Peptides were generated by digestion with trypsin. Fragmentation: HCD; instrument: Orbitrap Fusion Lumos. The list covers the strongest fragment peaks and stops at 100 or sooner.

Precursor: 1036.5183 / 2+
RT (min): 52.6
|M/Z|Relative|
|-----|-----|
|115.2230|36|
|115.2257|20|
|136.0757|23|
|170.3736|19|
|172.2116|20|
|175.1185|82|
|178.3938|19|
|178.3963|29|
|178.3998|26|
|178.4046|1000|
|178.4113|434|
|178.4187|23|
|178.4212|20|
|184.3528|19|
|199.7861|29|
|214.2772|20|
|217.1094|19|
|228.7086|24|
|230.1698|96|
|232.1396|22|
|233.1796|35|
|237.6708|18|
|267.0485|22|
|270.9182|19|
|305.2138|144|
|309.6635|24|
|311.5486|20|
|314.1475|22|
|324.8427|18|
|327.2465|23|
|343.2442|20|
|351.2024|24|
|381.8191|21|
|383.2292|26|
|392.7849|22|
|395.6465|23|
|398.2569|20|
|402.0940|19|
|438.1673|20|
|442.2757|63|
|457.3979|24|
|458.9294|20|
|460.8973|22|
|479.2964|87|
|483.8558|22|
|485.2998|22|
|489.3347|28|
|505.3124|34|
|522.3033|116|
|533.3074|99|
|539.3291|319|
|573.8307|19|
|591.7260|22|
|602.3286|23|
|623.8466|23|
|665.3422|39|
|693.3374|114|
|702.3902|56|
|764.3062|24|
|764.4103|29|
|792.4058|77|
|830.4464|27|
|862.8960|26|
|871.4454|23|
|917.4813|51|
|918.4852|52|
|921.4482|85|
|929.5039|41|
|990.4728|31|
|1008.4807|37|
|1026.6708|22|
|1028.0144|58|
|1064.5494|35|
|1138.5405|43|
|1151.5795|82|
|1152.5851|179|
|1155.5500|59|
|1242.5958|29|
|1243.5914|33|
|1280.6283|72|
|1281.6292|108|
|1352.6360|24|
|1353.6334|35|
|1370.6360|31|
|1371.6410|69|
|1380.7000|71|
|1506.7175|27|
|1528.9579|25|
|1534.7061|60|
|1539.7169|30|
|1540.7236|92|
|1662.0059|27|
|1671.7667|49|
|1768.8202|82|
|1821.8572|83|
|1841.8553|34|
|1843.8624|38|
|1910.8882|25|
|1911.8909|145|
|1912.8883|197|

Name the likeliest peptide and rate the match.
1) (+304.21)-PMC(+57.02)VESFSQYPPLGR 0.99

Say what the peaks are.
ion	m/z
Y immonium	136.08
y1	175.12
y2	232.14
intact tag	305.21
y4	442.28
a2	505.31
y5-NH3	522.30
b2	533.31
y5	539.33
a3	665.34
b3	693.34
y6	702.39
a4	764.41
b4	792.41
y7	830.45
y8	917.48
y8 iso1	918.49
b5	921.45
b6-H2O	990.47
b6	1008.48
y9	1064.55
y10	1151.58
b7	1155.55
y11	1280.63
y11 iso1	1281.63
b9-H2O	1352.64
b9-H2O iso1	1353.63
b9	1370.64
y13	1539.72

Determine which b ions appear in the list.
b2, b3, b4, b5, b6, b7 and b9.

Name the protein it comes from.
Elongation factor 1-alpha 2 (EEF1A2, Q05639), residues 409 to 423.

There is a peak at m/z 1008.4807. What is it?
m/z 1008.4807 = b6; the first 6 residues (PMCVES), charge 1+.

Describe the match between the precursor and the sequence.
The error is +1.4 ppm relative to the theoretical m/z of 1036.5169.